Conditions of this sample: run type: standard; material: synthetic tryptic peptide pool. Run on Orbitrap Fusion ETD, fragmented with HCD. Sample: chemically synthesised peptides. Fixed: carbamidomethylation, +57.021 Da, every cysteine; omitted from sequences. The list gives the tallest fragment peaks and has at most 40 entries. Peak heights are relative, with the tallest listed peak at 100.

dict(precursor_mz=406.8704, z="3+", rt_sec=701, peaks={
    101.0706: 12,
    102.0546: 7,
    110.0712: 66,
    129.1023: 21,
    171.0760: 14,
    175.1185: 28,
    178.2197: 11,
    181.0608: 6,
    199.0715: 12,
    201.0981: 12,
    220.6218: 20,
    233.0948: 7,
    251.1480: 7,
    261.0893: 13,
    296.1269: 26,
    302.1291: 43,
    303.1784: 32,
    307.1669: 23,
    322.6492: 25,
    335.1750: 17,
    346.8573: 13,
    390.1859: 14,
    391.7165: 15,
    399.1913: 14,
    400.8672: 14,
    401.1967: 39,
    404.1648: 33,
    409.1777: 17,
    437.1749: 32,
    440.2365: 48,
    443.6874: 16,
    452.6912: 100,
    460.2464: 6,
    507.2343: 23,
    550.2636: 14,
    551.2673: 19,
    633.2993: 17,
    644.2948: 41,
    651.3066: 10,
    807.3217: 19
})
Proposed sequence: [-17.0265]-QSTHLTQHQR - confident
Modifications: cyclisation to pyroglutamate on the N-terminus | Molecular formula: C50H79N19O17 | Share of listed intensity explained: 53% | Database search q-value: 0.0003 | Neutral mass: 1217.589 Da | Residues the ladder does not order: Q1-S2
Peak identities: 101.0706 = immonium Q, 110.0712 = immonium H, 171.0760 = a2, 175.1185 = y1, 181.0608 = b2-H2O, 199.0715 = b2, 220.6218 = y3++, 251.1480 = int(HL), 303.1784 = y2, 307.1669 = y7+++, 335.1750 = y5++, 390.1859 = b7++, 391.7165 = y6++, 400.8672 = parent-H2O+++, 401.1967 = parent-NH3+++, 409.1777 = a4, 437.1749 = b4, 440.2365 = y3, 460.2464 = y7++, 550.2636 = b5, 551.2673 = y4-NH3, 633.2993 = b6-H2O, 651.3066 = b6